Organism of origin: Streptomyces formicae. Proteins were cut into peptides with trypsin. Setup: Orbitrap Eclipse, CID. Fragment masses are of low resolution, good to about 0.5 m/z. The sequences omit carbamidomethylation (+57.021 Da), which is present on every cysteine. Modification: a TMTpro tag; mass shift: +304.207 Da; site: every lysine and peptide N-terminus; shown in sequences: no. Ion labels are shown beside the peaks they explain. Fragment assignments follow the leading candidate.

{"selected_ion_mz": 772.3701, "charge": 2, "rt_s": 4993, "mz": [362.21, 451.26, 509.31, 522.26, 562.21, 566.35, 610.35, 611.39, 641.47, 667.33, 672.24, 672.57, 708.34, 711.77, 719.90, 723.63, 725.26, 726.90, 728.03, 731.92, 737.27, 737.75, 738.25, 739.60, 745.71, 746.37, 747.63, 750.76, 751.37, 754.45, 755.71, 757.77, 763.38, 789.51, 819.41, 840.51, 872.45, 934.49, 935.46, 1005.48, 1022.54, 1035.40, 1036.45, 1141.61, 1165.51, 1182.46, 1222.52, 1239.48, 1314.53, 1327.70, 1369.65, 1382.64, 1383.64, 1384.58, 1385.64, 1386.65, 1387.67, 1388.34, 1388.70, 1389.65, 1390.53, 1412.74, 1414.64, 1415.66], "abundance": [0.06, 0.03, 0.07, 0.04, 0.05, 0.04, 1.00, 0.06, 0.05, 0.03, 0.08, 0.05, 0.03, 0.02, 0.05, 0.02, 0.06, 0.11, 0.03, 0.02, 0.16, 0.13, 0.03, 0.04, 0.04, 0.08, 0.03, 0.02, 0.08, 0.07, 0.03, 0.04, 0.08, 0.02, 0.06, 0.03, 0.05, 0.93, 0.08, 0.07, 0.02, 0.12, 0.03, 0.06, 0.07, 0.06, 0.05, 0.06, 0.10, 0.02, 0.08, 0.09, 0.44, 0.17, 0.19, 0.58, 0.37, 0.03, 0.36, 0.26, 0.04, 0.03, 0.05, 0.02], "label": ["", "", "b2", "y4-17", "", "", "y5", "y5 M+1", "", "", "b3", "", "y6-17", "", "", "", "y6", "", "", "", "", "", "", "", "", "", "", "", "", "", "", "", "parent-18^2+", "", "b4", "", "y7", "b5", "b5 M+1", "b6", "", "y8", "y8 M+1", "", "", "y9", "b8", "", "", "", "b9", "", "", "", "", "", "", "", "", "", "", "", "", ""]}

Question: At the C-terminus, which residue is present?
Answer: That is arginine (R).

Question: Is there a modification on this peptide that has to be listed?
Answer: No modifications to list.

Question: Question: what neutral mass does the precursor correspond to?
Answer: M = (m/z − 1.00728) × 2 = 1542.726 Da.

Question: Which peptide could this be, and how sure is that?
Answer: GFYFDACGFR (prob. 0.99)

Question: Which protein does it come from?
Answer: Histone acetyltransferase HPA2-related acetyltransferase (KY5_5013, A0A291QE92), residues 116 to 125.

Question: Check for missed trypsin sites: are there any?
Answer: No, none.